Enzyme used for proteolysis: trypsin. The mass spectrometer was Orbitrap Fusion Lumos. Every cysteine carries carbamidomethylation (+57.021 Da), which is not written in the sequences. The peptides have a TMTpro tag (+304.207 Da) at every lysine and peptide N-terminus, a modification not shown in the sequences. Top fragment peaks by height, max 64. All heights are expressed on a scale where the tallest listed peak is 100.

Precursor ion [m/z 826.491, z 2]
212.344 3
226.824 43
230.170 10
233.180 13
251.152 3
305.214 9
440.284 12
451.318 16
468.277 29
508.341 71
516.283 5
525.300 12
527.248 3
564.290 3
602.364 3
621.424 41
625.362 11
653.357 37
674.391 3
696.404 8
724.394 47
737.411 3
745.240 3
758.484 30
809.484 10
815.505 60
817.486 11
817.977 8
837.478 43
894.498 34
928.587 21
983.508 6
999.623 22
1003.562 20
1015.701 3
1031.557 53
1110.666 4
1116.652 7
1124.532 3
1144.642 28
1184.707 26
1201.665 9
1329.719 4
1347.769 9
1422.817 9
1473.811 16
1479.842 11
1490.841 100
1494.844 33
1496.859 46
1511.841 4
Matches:
1. YGQAIGHIGK - 0.99
Calculated mass: 1650.9703 Da
Explained intensity: 67%
Backbone bonds with an ion: 9 of 9
Neutral mass: 1650.967 Da
Stretches of unproven order: none
Peak labels:
251.15	internal HI
305.21	cleaved tag
440.28	a1
451.32	y1
468.28	b1
508.34	y2
516.28	b7^2+
525.30	b2
621.42	y3
625.36	a3
653.36	b3
696.40	a4
724.39	b4
758.48	y4
809.48	a5
815.51	y5
817.49	p-H2O^2+
817.98	p-NH3^2+
837.48	b5
894.50	b6
928.59	y6
999.62	y7
1003.56	a7
1031.56	b7
1110.67	y8-NH3
1116.65	a8
1144.64	b8
1184.71	y9
1201.67	b9